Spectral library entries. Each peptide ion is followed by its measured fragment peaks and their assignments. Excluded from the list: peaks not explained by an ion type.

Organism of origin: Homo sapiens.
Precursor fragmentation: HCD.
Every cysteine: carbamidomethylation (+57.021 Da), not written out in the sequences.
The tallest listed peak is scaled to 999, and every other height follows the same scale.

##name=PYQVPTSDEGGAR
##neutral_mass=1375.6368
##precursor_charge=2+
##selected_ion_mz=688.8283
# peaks
889.404;999 = y(9)
389.183;557 = b(3)
988.477;195 = y(10)
233.130;169 = a(2)
261.124;160 = b(2)
489.246;121 = y(5)
1116.530;111 = y(11)
488.253;108 = b(4)
460.258;79 = a(4)
1099.513;52 = y(11)-NH3
292.131;47 = int. YQ
360.200;40 = y(4)
200.140;36 = int. QV-CO
872.384;32 = y(9)-NH3
792.353;29 = y(8)
228.136;27 = int. QV
136.076;18 = imm Y
175.120;18 = y(1)
361.190;17 = a(3)
372.153;17 = b(3)-NH3
445.206;17 = y(9) 2+
$$$$
Match probability: 0.99

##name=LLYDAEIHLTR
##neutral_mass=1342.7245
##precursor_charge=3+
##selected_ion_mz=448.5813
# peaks
136.075;999 = imm Y
199.180;751 = a(2)
526.309;518 = y(4)
639.391;351 = y(5)
279.097;323 = int. YD
954.499;291 = y(8)
839.468;282 = y(7)
175.119;258 = y(1)
389.251;242 = y(3)
110.071;237 = imm H
768.435;209 = y(6)
420.239;170 = y(7) 2+
251.102;164 = int. YD-CO
263.658;164 = y(4) 2+
276.166;154 = y(2)
255.144;149 = y(4)-NH3 2+
227.174;140 = b(2)
350.131;122 = int. YDA
477.753;115 = y(8) 2+
187.071;112 = int. DA
559.285;112 = y(9) 2+
251.148;110 = int. IH
316.113;108 = int. DAE
$$$$
Match probability: 0.99